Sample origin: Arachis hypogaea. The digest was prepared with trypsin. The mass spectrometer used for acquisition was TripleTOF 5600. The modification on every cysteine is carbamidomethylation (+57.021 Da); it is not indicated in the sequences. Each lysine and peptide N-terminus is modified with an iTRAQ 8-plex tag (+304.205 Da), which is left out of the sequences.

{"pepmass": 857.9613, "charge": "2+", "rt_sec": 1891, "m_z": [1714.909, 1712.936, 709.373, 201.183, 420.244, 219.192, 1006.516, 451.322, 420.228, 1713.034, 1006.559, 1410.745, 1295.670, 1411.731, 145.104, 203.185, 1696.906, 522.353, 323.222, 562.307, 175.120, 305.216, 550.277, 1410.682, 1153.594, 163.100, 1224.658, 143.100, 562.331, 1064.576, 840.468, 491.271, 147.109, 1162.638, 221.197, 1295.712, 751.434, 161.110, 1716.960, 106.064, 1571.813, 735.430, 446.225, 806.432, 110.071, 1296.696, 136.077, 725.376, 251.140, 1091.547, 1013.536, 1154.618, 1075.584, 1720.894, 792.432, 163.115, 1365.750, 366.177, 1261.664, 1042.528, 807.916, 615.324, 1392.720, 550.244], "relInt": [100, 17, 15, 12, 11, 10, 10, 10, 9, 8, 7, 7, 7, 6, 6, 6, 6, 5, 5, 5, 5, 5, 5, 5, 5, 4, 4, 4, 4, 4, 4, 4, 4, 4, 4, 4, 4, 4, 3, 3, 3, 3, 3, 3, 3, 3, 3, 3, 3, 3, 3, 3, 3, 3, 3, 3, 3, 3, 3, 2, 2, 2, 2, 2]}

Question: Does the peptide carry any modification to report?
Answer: No.

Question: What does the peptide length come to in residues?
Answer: It contains 13 residues.

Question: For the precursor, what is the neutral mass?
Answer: Subtract 1.00728 from the m/z and multiply the result by 2: 1713.908 Da.

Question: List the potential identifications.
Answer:
* DAAFPSISFVNSR, probability 99%

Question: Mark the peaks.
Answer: y1 (175.120) | y9 (1006.516) | y10 (1153.594) | y11 (1224.658) | y12 (1295.670) | b1 (420.244) | b2 (491.271) | b3 (562.307) | b4 (709.373) | b5 (806.432) | b7 (1006.559) | b8-H2O (1075.584) | precursor (1714.909)

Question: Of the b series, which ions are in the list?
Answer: b1, b2, b3, b4, b5 and b7.

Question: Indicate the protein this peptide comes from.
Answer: DUF5110 domain-containing protein (Ahy_Scaffold1g107315, A0A444WVB5), residues 109 to 121.